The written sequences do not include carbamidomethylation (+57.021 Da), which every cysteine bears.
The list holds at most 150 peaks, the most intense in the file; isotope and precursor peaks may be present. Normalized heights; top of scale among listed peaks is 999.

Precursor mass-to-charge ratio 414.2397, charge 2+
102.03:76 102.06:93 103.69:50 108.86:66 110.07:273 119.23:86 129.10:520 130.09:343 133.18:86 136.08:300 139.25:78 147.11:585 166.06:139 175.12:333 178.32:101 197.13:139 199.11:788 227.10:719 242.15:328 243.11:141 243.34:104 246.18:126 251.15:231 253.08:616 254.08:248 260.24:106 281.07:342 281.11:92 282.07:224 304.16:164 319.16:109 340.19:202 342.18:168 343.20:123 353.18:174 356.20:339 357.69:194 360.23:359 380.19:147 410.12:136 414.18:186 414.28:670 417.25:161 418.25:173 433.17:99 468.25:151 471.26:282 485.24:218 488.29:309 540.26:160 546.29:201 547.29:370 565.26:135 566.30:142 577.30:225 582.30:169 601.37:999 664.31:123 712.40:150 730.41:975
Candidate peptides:
  PELAEIR (0.60)
  PALEELR (0.10)
  EPLAEIR (0.05)
Peak assignments under the best match: 175.12 y1, 417.25 y3, 488.29 y4, 601.37 y5, 730.41 y6, 227.10 b2, 340.19 b3, 471.26 y4-NH3, 712.40 y6-H2O, 199.11 a2, 102.06 imm E

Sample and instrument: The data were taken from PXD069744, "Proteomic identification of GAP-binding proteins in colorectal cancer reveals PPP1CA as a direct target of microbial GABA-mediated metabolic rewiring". The sample was sourced from Homo sapiens. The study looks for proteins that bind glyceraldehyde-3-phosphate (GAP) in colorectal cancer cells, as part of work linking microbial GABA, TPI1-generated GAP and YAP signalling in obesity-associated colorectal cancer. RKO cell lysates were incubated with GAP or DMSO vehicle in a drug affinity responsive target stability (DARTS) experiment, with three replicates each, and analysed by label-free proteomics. Sample details: strain: RKO; material: cell lysate; health: colorectal cancer; treatment: glyceraldehyde 3-phosphate. Digestion: trypsin. Peptides were fragmented with HCD and the spectra were recorded on Orbitrap Fusion Lumos.